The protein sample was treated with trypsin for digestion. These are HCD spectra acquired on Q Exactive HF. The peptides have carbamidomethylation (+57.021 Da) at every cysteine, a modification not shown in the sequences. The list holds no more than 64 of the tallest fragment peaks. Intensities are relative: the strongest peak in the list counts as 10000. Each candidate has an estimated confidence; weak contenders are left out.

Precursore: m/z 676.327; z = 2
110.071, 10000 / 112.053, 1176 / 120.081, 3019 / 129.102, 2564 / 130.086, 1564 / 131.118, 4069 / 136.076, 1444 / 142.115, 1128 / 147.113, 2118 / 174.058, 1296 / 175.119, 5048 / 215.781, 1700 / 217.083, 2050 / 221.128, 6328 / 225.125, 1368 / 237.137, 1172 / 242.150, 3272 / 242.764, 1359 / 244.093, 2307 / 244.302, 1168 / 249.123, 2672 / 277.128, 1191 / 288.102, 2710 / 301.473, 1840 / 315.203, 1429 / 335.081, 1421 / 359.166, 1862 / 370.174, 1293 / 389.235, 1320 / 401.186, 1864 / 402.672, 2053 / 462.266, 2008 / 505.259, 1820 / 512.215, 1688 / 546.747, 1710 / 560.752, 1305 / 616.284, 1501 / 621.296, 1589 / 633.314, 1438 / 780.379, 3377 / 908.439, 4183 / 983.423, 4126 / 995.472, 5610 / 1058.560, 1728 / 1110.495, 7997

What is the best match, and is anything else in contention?
LQDSGAFQCVAR (confidence 0.99)

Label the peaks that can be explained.
ion	m/z
y10	1110.50
y9	995.47
y1	175.12
y8	908.44
y6	780.38
b2	242.15
Imm-F	120.08
y4	505.26
y10-18^2	546.75
y5-17	616.28
y5	633.31
b2-17	225.13